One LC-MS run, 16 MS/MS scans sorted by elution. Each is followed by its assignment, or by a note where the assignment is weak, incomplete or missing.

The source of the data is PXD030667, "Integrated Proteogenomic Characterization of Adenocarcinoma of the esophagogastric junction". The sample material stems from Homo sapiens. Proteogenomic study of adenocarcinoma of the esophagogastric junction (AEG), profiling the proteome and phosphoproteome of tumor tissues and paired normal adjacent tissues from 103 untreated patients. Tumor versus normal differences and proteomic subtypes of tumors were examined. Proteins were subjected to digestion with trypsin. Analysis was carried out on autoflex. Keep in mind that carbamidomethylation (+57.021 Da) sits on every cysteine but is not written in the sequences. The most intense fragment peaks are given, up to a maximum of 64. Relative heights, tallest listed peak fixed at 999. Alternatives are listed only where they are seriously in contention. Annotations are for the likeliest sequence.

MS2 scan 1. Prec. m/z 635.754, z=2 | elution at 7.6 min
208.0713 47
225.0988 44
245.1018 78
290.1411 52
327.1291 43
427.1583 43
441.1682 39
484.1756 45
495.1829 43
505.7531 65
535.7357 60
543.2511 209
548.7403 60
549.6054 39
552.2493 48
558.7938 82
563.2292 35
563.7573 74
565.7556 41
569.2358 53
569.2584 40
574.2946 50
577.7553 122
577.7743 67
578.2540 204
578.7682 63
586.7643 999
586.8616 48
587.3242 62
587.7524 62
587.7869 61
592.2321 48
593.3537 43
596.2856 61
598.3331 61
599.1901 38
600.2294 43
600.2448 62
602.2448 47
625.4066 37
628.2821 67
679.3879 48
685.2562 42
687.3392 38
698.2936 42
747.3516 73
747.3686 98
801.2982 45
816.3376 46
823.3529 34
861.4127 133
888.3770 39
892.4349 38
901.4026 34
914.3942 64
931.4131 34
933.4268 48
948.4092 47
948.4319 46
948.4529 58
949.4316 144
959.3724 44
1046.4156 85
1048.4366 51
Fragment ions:
225.0988  b2
290.1411  y2
327.1291  y5-H2O^2
495.1829  b5-H2O
543.2511  y10-H3PO4^2
586.7643  parent-H3PO4^2
592.2321  y10^2
600.2448  b6
747.3686  y7-H3PO4
861.4127  y8-H3PO4
948.4319  y9-H3PO4
959.3724  y8
1046.4156  y9
Interpretation: SHSNSSTLS[+79.9663]DR (55%); or SHSNSST[+79.9663]LSDR (20%); or SHSNS[+79.9663]STLSDR (15%); or SHSNSS[+79.9663]TLSDR (10%)
Protein's organism: Homo sapiens
Precursor neutral mass: 1269.493 Da

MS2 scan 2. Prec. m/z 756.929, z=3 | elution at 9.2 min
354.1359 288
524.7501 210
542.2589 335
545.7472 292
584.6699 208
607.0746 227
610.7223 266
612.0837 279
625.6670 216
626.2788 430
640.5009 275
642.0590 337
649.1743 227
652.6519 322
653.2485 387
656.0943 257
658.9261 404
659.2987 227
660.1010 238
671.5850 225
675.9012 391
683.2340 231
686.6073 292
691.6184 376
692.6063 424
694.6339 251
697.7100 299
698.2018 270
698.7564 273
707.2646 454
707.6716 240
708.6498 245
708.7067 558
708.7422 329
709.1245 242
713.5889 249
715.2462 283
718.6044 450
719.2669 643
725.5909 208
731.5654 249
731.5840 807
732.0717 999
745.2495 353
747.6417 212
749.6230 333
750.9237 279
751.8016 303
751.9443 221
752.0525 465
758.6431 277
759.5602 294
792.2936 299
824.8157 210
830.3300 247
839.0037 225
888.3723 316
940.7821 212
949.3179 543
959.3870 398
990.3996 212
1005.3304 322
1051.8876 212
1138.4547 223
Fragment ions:
354.1359  b3-H2O
659.2987  y6
675.9012  y18^3
697.7100  b12^2
750.9237  parent-H2O^3
792.2936  y15-H3PO4^2
949.3179  y17^2
990.3996  y9
Interpretation: ENQSEGKGS[+79.9663]DS[+79.9663]DSEGDNPEK (50%); or ENQS[+79.9663]EGKGSDS[+79.9663]DSEGDNPEK (10%); or ENQS[+79.9663]EGKGS[+79.9663]DSDSEGDNPEK (10%); or ENQSEGKGSDS[+79.9663]DS[+79.9663]EGDNPEK (10%)
Precursor neutral mass: 2267.765 Da

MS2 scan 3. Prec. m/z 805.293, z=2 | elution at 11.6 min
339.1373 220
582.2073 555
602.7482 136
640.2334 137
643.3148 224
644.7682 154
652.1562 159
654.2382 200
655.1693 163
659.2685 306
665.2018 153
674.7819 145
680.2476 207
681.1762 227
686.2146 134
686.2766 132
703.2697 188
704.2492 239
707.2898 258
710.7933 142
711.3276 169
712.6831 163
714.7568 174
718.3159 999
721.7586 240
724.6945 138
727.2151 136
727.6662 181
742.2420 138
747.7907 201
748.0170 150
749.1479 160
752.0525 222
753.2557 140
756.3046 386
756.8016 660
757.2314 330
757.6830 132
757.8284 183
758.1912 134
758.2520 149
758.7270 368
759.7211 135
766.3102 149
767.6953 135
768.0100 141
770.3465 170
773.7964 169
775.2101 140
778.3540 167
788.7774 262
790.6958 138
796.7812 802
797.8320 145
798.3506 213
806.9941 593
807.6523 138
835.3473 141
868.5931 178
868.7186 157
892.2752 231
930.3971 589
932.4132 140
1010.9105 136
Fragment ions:
339.1373  b3
582.2073  b5-H3PO4
718.3159  y6
756.3046  parent-H3PO4^2
756.8016  parent-H3PO4^2+i
796.7812  parent-NH3^2
892.2752  b7
930.3971  y8
Interpretation: NHSCT[+79.9663]PDPEEESK (70%); or NHS[+79.9663]CTPDPEEESK (20%)
Protein's organism: Homo sapiens
Precursor neutral mass: 1608.571 Da

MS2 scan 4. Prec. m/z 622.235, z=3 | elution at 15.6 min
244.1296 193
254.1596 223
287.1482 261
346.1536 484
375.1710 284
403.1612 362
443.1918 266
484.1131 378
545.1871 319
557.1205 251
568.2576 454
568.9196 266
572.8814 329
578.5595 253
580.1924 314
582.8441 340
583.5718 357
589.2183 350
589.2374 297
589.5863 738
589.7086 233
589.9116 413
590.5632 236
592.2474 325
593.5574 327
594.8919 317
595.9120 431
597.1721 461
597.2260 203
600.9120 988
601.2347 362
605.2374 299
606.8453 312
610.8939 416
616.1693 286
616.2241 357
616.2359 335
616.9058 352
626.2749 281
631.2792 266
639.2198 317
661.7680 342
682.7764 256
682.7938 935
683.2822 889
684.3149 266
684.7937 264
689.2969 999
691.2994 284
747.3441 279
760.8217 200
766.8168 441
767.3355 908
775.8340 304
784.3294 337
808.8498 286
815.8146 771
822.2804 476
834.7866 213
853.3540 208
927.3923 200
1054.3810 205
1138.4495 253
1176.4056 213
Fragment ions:
403.1612  b4-H3PO4
545.1871  b9^2
580.1924  b10-NH3^2
589.5863  parent-H3PO4^3
592.2474  y5
616.1693  b5
616.2359  parent-H2O^3
682.7938  y12^2
689.2969  y6
766.8168  y14-H2O^2
767.3355  y14-NH3^2
775.8340  y14^2
1176.4056  b10
Interpretation: S[+79.9663]M[+15.9949]SVDETDKSPCEAGR (65%); or SM[+15.9949]S[+79.9663]VDETDKSPCEAGR (15%); or SM[+15.9949]SVDETDKS[+79.9663]PCEAGR (10%)
Protein's organism: Homo sapiens
Precursor neutral mass: 1863.683 Da

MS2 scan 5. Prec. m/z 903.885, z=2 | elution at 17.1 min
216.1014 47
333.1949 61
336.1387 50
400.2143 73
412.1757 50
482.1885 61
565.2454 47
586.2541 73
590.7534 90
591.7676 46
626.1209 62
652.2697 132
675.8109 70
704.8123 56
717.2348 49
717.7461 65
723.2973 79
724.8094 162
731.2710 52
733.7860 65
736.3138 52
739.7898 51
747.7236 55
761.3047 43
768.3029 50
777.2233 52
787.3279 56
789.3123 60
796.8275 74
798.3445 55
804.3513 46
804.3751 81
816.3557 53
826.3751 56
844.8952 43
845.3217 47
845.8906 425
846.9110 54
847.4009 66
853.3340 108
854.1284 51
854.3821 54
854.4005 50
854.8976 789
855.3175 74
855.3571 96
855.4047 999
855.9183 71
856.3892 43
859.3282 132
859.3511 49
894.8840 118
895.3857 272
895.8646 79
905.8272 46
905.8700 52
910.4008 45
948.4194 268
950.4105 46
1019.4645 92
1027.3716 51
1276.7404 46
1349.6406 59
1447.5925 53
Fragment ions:
216.1014  b2
565.2454  y5
586.2541  b6
652.2697  y6
723.2973  y7
787.3279  y16-H2O^2
854.8976  parent-H3PO4^2
855.4047  parent-H3PO4^2+i
859.3511  b9
894.8840  parent-H2O^2
895.3857  parent-NH3^2
948.4194  y9
1019.4645  y10
1349.6406  y14-H3PO4
1447.5925  y14
Interpretation: SQGSPEDSAPQASPGPS[+79.9663]K (85%); or SQGSPEDSAPQAS[+79.9663]PGPSK (5%)
Calculated monoisotopic mass: 1805.7469 Da
Share of listed intensity explained: 48%
Protein's organism: Homo sapiens
Precursor neutral mass: 1805.755 Da

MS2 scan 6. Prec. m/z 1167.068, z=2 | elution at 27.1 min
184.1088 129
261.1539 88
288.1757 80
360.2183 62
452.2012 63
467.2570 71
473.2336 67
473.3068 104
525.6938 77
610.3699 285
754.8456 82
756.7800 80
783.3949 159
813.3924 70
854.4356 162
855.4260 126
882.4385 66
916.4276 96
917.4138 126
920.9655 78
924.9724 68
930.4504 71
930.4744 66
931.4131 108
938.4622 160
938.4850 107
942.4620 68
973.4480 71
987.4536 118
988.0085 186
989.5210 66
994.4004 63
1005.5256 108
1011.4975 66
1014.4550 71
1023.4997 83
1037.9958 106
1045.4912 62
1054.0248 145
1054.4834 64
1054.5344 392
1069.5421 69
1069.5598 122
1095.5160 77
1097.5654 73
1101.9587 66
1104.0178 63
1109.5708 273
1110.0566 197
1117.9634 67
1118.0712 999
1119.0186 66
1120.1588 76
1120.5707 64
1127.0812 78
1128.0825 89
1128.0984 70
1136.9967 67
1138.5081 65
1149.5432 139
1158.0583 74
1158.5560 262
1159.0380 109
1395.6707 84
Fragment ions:
261.1539  y2
360.2183  y3
473.3068  y4
610.3699  y5
783.3949  b8
813.3924  b16-H3PO4^2
854.4356  b9
917.4138  y16-NH3^2
938.4622  b18-H3PO4^2
973.4480  y17-H2O^2
987.4536  b18^2
988.0085  b19-H3PO4^2
1005.5256  y19-H3PO4^2
1045.4912  y19-H2O^2
1054.0248  y20-H3PO4^2
1054.4834  y19^2
1069.5598  b11
1097.5654  y9
1118.0712  parent-H3PO4^2
1158.0583  parent-H2O^2
1158.5560  parent-NH3^2
1395.6707  b14-H3PO4
Interpretation: KPSGLNGEASKS[+79.9663]QEMVHLVNK (85%); or KPSGLNGEAS[+79.9663]KSQEMVHLVNK (15%)
Calculated monoisotopic mass: 2332.1246 Da
Share of listed intensity explained: 47%
Protein's organism: Homo sapiens
Precursor neutral mass: 2332.121 Da

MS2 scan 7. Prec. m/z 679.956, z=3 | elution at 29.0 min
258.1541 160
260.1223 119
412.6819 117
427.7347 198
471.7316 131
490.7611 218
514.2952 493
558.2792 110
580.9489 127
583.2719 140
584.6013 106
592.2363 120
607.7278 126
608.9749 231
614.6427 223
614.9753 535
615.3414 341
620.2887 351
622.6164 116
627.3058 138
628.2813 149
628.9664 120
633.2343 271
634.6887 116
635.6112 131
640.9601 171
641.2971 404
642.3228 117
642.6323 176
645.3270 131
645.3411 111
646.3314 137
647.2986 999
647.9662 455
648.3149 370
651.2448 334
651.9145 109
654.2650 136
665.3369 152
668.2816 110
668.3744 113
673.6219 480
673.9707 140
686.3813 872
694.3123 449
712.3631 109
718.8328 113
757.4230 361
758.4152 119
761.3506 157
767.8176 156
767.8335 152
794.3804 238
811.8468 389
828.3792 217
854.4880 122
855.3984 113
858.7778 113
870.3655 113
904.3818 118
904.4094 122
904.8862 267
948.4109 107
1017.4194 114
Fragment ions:
427.7347  y8^2
490.7611  y10-H3PO4^2
514.2952  y4
592.2363  b12-H3PO4^2
615.3414  y5
633.2343  b6-H2O
645.3270  y13-H3PO4^2
647.2986  parent-H3PO4^3
651.2448  b6
668.3744  y6-H2O
686.3813  y6
694.3123  y13^2
757.4230  y7
Interpretation: GNKS[+79.9663]PSPPDGS[+79.9663]PAATPEIR (80%); or GNKSPS[+79.9663]PPDGS[+79.9663]PAATPEIR (10%)
Protein's organism: Homo sapiens
Precursor neutral mass: 2036.846 Da

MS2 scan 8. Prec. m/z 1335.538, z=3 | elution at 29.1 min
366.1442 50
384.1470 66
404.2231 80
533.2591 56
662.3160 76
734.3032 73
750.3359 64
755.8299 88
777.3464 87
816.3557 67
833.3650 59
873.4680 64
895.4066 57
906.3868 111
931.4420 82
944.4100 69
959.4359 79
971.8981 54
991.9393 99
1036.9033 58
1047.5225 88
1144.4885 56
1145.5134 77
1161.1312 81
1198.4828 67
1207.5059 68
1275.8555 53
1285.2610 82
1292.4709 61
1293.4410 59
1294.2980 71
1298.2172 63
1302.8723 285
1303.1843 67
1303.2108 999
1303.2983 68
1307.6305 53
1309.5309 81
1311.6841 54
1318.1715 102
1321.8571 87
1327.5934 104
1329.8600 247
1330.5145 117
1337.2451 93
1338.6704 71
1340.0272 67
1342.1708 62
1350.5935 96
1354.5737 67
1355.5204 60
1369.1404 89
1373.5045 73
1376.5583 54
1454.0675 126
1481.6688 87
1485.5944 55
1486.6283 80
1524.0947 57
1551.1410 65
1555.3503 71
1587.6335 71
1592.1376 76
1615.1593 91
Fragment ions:
404.2231  y4
533.2591  y5
662.3160  y6
734.3032  b7
777.3464  y7
816.3557  b8-NH3
833.3650  b8
906.3868  y8
944.4100  b9-NH3
1144.4885  b22^2
1302.8723  parent-H3PO4^3
1303.2108  parent-H3PO4^3+i
1329.8600  parent-NH3^3
1454.0675  y26^2
1481.6688  b15
1485.5944  b27^2
Interpretation: [-17.0265]-QGEDLAHVQHPTGAGPHAQEEDS[+79.9663]QEEEEEDEEAASR (85%)
Calculated monoisotopic mass: 4003.5890 Da
Share of listed intensity explained: 42%
Protein's organism: Homo sapiens
Precursor neutral mass: 4003.592 Da

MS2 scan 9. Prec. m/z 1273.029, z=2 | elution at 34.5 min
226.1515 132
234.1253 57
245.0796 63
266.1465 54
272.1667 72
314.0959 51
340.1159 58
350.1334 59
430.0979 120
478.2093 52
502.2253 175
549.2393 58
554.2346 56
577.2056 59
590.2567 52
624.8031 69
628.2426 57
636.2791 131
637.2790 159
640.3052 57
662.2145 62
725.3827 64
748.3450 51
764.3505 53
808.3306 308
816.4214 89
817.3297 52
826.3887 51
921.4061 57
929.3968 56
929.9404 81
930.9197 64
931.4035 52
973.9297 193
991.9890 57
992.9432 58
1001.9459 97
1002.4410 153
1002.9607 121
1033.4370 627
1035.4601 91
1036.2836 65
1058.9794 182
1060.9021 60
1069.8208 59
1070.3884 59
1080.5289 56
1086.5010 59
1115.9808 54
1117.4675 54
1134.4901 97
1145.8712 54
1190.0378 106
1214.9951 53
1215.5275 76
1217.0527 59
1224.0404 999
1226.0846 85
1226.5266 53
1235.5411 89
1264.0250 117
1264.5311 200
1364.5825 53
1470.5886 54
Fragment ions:
226.1515  PK internal
430.0979  b3
478.2093  y4
502.2253  b5-H3PO4
549.2393  y5
636.2791  y6
808.3306  y8
817.3297  y16^2
921.4061  y18-NH3^2
992.9432  y20-H2O^2
1001.9459  y20^2
1002.4410  y20^2+i
1033.4370  y10
1115.9808  y22^2
1117.4675  y11-NH3
1134.4901  y11
1224.0404  parent-H3PO4^2
1235.5411  y12
1264.0250  parent-H2O^2
1264.5311  parent-NH3^2
1364.5825  y13
Interpretation: S[+79.9663]FDLGSPKPGDETTPQGDSADESK (90%); or SFDLGS[+79.9663]PKPGDETTPQGDSADESK (5%)
Calculated monoisotopic mass: 2544.0541 Da
Share of listed intensity explained: 54%
Protein's organism: Homo sapiens
Precursor neutral mass: 2544.043 Da

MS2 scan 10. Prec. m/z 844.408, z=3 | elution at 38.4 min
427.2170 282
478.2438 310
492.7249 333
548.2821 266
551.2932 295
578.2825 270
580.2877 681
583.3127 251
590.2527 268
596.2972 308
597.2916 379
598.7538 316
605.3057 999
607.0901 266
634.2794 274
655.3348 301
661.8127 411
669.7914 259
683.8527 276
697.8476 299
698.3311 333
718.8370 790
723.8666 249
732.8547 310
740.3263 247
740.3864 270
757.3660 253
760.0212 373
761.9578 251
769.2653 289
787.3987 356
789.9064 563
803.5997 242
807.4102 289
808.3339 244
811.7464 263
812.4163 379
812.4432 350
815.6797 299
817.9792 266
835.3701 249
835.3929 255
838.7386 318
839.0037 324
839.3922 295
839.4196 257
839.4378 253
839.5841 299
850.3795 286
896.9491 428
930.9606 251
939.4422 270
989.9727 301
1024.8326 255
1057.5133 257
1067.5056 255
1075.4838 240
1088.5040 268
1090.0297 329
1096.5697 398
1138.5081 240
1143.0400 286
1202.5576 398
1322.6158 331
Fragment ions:
427.2170  b7^2
548.2821  b9^2
596.2972  b10-H2O^2
605.3057  b10^2
661.8127  y12^2
718.8370  y13^2
723.8666  b13-H2O^2
732.8547  b13^2
740.3263  y6
757.3660  y7-H3PO4
811.7464  parent-H3PO4^3
838.7386  parent-NH3^3
930.9606  b17-H3PO4^2
1067.5056  y9
1088.5040  y19^2
1322.6158  y12
Interpretation: KVQCISHEINPSAIVDS[+79.9663]PVETK (85%)
Calculated monoisotopic mass: 2530.2139 Da
Share of listed intensity explained: 28%
Protein's organism: Homo sapiens
Precursor neutral mass: 2530.202 Da

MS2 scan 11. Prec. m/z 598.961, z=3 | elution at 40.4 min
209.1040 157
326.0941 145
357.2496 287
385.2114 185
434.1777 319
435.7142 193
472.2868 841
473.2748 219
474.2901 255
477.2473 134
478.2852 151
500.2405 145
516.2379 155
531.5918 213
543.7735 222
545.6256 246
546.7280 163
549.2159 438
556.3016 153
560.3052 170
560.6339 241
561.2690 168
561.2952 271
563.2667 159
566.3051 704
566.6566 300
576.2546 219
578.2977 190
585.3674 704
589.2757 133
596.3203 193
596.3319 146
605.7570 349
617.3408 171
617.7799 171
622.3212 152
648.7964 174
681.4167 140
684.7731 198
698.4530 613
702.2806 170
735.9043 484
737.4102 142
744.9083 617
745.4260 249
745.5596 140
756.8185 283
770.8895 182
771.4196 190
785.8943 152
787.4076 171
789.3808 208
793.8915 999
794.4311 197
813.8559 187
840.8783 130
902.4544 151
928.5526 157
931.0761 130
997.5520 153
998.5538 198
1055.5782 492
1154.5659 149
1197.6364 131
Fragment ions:
209.1040  b2
434.1777  b8^2
435.7142  b9-H3PO4^2
472.2868  y4
500.2405  b10-H3PO4^2
549.2159  b10^2
566.3051  parent-H3PO4^3
585.3674  y5
596.3319  y11-H3PO4^2
605.7570  b11^2
681.4167  y6-NH3
698.4530  y6
744.9083  y14-H3PO4^2
793.8915  y14^2
928.5526  y8
997.5520  y9-H3PO4
Interpretation: HAPSLHGS[+79.9663]TELLPLSR (85%); or HAPS[+79.9663]LHGSTELLPLSR (10%)
Calculated monoisotopic mass: 1793.8825 Da
Share of listed intensity explained: 41%
Protein's organism: Homo sapiens
Precursor neutral mass: 1793.861 Da

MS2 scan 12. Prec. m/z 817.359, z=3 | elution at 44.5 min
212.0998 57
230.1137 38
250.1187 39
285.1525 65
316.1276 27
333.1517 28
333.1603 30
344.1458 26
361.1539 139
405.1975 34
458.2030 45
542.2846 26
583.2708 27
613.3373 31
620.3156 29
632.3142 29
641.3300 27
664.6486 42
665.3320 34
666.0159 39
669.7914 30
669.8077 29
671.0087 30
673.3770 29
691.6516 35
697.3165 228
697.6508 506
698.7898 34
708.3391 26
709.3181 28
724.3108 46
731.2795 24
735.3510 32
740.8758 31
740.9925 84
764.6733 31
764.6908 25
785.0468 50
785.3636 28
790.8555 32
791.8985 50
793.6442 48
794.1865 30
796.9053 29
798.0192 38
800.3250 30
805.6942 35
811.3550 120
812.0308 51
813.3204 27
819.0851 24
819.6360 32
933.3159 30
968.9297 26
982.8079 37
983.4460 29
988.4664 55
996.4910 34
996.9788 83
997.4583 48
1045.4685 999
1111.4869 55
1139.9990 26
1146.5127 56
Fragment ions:
212.0998  b3-H2O
230.1137  b3
333.1603  a4
361.1539  b4
458.2030  b5
641.3300  y5
724.3108  y12-H2O^2
740.8758  y13-H3PO4^2
740.9925  y19^3
764.6733  y20^3
811.3550  parent-H2O^3
996.4910  y18-H3PO4^2
1045.4685  y18^2
1146.5127  y20^2
Interpretation: GTAMPGEEVLES[+79.9663]SQEALHVTER (50%); or GTAMPGEEVLESS[+79.9663]QEALHVTER (40%)
Protein's organism: Homo sapiens
Precursor neutral mass: 2449.055 Da

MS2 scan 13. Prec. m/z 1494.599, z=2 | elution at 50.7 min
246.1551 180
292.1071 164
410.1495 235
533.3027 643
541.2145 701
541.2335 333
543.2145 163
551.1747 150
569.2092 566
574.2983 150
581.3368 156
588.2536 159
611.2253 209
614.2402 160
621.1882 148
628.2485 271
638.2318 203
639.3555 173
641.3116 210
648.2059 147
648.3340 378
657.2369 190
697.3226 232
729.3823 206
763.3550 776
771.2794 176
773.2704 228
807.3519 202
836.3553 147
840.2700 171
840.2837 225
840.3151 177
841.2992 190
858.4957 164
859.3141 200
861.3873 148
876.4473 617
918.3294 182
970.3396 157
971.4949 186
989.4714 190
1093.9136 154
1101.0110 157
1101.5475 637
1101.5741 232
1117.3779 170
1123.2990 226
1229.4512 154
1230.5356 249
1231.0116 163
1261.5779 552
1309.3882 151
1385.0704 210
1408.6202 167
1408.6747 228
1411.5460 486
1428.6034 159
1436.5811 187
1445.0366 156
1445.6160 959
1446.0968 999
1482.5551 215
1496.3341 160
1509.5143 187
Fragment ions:
246.1551  y2
533.3027  y5
541.2145  a5
569.2092  b5
638.2318  b6-H2O
648.3340  y6
763.3550  y7
840.2837  b8-H3PO4
876.4473  y8
1101.5475  y10
1261.5779  y11
1411.5460  b13-H3PO4
1445.6160  parent-H3PO4^2
1509.5143  b13
Interpretation: AMDNHSDS[+79.9663]EEELAAFCPQLDDSTVAR (65%); or AMDNHS[+79.9663]DSEEELAAFCPQLDDSTVAR (25%)
Protein's organism: Homo sapiens
Precursor neutral mass: 2987.183 Da

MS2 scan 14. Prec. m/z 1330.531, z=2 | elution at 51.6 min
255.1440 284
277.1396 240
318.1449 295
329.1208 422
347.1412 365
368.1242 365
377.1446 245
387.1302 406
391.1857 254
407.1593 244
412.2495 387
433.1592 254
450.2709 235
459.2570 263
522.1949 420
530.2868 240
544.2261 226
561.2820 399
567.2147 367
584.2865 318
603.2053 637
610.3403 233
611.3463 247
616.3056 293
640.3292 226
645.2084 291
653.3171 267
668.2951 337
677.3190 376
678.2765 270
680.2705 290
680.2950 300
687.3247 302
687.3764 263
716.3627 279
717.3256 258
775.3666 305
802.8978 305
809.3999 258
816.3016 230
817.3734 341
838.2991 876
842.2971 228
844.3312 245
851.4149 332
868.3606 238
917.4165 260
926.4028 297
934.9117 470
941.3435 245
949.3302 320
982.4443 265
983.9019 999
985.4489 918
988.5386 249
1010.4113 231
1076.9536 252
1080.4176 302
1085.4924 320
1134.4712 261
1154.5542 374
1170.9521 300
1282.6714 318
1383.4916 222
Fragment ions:
391.1857  y3
412.2495  b4
616.3056  b6
645.2084  y5
678.2765  y6-H3PO4
838.2991  y7-H3PO4
842.2971  y14^2
941.3435  y16^2
1080.4176  y9-H3PO4
Interpretation: VLQAM[+15.9949]GYPTGFDADIECMSS[+79.9663]DEK (70%); or VLQAM[+15.9949]GYPTGFDADIECMS[+79.9663]SDEK (20%)
Protein's organism: Homo sapiens
Precursor neutral mass: 2659.047 Da

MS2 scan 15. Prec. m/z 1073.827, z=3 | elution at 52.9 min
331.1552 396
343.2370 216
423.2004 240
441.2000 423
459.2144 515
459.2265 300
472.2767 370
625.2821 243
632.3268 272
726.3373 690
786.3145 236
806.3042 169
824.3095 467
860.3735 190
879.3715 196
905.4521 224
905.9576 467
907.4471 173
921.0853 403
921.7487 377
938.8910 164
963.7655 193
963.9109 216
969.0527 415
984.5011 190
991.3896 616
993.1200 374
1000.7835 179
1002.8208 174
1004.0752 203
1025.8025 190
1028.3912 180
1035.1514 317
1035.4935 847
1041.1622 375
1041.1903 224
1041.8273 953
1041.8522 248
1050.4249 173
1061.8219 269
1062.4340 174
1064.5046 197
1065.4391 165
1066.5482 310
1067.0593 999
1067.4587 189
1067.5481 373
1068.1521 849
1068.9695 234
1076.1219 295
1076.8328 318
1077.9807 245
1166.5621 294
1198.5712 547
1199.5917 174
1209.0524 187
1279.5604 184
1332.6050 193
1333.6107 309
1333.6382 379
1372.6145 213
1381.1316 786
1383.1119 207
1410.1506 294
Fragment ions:
331.1552  b4
343.2370  y3
441.2000  b5-H2O
459.2144  b5
472.2767  y4
625.2821  b7-H2O
726.3373  b8-H3PO4
806.3042  b8-H2O
824.3095  b8
905.4521  y17^2
905.9576  y17^2+i
907.4471  y8
1025.8025  y28^3
1041.1622  parent-H3PO4^3
1066.5482  y20^2
1068.1521  parent-NH3^3
1068.9695  b20-H2O^2
1077.9807  b20^2
1166.5621  y11
1198.5712  y22^2
1332.6050  y24^2
1372.6145  y25-NH3^2
1381.1316  y25^2
Interpretation: GSVSQPST[+79.9663]PS[+79.9663]PPKPTGIFQTSANSSFEPVK (55%); or GSVSQPS[+79.9663]TPS[+79.9663]PPKPTGIFQTSANSSFEPVK (20%); or GSVS[+79.9663]QPSTPS[+79.9663]PPKPTGIFQTSANSSFEPVK (10%); or GS[+79.9663]VSQPSTPS[+79.9663]PPKPTGIFQTSANSSFEPVK (5%)
Protein's organism: Homo sapiens
Precursor neutral mass: 3218.459 Da

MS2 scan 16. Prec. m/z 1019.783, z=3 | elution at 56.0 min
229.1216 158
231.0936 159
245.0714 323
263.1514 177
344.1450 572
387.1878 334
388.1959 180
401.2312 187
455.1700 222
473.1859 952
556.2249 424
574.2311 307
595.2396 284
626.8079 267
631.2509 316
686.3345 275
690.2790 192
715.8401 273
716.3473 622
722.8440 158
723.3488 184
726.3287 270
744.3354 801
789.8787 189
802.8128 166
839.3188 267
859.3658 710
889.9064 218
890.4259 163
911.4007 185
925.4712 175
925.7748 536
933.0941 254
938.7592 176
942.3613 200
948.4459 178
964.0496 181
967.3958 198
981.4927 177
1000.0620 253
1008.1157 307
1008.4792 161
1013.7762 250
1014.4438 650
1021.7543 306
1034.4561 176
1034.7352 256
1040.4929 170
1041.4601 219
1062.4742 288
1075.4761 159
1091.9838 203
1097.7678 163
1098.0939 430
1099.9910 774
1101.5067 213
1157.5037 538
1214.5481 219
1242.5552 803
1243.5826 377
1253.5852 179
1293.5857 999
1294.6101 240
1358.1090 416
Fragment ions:
231.0936  y4-NH3^2
245.0714  b2
344.1450  b3
387.1878  VETG internal
455.1700  b4-H2O
473.1859  b4
556.2249  b5-H2O
574.2311  b5
631.2509  b6
726.3287  b7-H2O
744.3354  b7
802.8128  y14^2
859.3658  b8
1013.7762  parent-H2O^3
1099.9910  y20^2
1157.5037  y21^2
1242.5552  y23^2
Interpretation: EDVETGLDPLSLLATECTGGKT[+79.9663]PDSEDK (45%); or EDVETGLDPLSLLATECT[+79.9663]GGKTPDSEDK (20%); or EDVETGLDPLSLLAT[+79.9663]ECTGGKTPDSEDK (15%); or EDVETGLDPLSLLATECTGGKTPDS[+79.9663]EDK (5%)
Protein's organism: Homo sapiens
Precursor neutral mass: 3056.327 Da